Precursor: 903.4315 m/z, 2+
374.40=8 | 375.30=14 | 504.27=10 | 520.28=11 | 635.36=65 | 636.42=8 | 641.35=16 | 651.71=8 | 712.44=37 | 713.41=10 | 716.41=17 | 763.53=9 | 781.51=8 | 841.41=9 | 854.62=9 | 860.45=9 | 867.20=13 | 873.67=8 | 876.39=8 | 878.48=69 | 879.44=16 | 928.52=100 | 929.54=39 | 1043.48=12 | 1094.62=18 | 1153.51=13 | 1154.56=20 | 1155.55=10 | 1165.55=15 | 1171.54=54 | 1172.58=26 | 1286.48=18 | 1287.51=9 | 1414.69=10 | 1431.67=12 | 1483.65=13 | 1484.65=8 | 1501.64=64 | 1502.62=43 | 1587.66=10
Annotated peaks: y_3+ +LSR (375.30); y_4+ +E (504.27); y_5+ +H (641.35); y_6+ +A (712.44); y_7+ +E (841.41); y_8+ +S (928.52); y_9+ +D (1043.48); y_10+ +Q (1171.54); y_11+ +D (1286.48); y_12+ +Q (1414.69); b_2+ +[iTRAQ8plex]-SQ (520.28); b_3+ +D (635.36); b_4+ +Q (763.53); b_5+ +D (878.48); b_7+ +SE (1094.62); b_8+ +A (1165.55); b_10+ +HE (1431.67); b_10++ (716.41); y_10-H2O+ (1153.51); y_10-NH3+ (1154.56); b_5-H2O+ (860.45); b_3+ isotope (636.42); y_6+ isotope (713.41); b_5+ isotope (879.44); y_8+ isotope (929.54); y_10-NH3+ isotope (1155.55); y_10+ isotope (1172.58); y_11+ isotope (1287.51)
Hits: {"[iTRAQ8plex]-SQDQDSEAHELSR": "99%"}
Mods: an iTRAQ 8-plex tag on the N-terminus
Monoisotopic mass: 1804.8494 Da
Error: -0.5 ppm
Matched intensity: 77%
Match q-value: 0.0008
From protein: Zinc finger CCCH domain-containing protein 18 (Zc3h18, Q6TQE1)
Measured neutral mass: 1804.848 Da

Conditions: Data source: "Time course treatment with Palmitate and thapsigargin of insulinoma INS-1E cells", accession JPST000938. The sample under study is from Rattus rattus. Digestion: trypsin. Mass spectrometer: LTQ Orbitrap Velos. Fragmentation method: CID. Fragment m/z values are accurate only to about 0.5.